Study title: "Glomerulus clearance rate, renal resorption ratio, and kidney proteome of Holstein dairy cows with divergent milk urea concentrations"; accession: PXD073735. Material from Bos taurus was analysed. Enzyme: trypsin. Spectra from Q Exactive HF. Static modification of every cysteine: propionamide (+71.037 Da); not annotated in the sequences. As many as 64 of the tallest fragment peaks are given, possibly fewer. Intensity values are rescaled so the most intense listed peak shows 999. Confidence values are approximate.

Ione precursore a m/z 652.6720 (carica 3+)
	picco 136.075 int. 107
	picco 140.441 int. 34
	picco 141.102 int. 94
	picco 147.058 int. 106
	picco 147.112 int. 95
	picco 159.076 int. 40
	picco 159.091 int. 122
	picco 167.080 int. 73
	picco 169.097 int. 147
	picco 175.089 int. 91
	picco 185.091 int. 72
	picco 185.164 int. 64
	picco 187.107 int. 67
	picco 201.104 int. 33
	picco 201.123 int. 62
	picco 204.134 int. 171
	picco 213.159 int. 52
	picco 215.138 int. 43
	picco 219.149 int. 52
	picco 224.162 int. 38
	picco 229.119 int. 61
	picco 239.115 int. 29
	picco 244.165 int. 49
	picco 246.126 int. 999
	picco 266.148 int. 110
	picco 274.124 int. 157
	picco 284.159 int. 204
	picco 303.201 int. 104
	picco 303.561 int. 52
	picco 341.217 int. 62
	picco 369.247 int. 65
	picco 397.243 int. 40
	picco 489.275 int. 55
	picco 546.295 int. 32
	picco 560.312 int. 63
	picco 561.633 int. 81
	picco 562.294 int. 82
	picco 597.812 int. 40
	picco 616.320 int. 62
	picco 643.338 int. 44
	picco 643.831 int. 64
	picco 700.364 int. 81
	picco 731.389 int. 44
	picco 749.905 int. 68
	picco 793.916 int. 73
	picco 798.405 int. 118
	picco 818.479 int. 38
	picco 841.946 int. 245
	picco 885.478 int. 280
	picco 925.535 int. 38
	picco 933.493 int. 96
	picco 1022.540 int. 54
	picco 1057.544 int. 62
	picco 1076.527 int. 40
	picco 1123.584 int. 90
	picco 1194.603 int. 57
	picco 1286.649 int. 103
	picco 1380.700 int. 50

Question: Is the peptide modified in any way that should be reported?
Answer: None.

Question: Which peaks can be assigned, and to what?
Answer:
136.075	Imm-Y
147.058	a1
147.112	y1
159.091	Imm-W
167.080	internal-PS-18
185.091	internal-PS
185.164	internal-VI-28
187.107	y2-17
201.123	internal-EV-28
204.134	y2
213.159	internal-VI
229.119	internal-EV
239.115	internal-TH
246.126	a2
266.148	internal-VPS-18
274.124	b2
284.159	internal-VPS
303.201	y3
397.243	internal-PSVI
489.275	y4
560.312	y5
561.633	y15^3
562.294	y10^2
643.831	y11^2
700.364	y12^2
749.905	y13^2
841.946	y15^2
885.478	y8
1022.540	y9
1123.584	y10
1286.649	y11

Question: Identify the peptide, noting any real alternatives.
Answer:
1. CVPSVIYTHPEVAWVGK, very strong, 99%